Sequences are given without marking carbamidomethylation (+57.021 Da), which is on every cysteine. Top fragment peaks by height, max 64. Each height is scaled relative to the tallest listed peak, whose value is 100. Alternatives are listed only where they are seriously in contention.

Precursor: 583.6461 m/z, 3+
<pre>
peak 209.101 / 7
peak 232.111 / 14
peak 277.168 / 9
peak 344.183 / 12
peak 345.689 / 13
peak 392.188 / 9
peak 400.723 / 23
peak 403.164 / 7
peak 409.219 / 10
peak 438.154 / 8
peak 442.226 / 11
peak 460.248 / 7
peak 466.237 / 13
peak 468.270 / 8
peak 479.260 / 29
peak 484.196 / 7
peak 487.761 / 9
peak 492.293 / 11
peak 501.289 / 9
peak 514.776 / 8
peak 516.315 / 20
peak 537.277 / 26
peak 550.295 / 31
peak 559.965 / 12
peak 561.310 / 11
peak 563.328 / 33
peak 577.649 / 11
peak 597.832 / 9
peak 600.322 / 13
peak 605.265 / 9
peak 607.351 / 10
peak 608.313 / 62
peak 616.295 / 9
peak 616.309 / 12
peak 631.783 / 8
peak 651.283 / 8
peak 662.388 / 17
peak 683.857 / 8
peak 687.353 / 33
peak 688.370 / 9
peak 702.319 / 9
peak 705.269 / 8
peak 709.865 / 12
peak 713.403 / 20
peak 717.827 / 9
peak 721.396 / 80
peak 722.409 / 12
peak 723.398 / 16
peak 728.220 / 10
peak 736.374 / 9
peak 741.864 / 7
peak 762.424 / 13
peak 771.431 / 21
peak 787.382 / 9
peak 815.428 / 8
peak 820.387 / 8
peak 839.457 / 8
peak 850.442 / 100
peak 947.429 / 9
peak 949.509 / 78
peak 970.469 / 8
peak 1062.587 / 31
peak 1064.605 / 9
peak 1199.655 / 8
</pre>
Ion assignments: 466.237 = y3; 537.277 = y4; 608.313 = y5; 721.396 = y6; 850.442 = y7; 949.509 = y8; 1062.587 = y9; 1199.655 = y10; 600.322 = y10++; 713.403 = y12++; 839.457 = y14++; 209.101 = b2; 550.295 = b5; 687.353 = b6; 344.183 = b6++; 400.723 = b7++; 514.776 = b9++; 762.424 = y13-NH3++; 597.832 = b11-H2O++; 577.649 = p-H2O+++; 479.260 = int. HDIL
Possible identities:
1. AHDILHLVELAAQYR	firm
Modifications: none; Chemical formula: C79H125N23O22; Error: -11.7 ppm; Bonds covered: 11 of 14; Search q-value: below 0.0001; Protein: 8-oxo-dGDP phosphatase NUDT18 (NUDT18, Q6ZVK8); Protein's organism: Homo sapiens; Neutral mass: 1747.916 Da

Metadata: The sample was prepared from Homo sapiens. The sample: material: esophagogastric junction tissue. Enzymatic digestion was performed using trypsin. The instrument in this experiment was autoflex.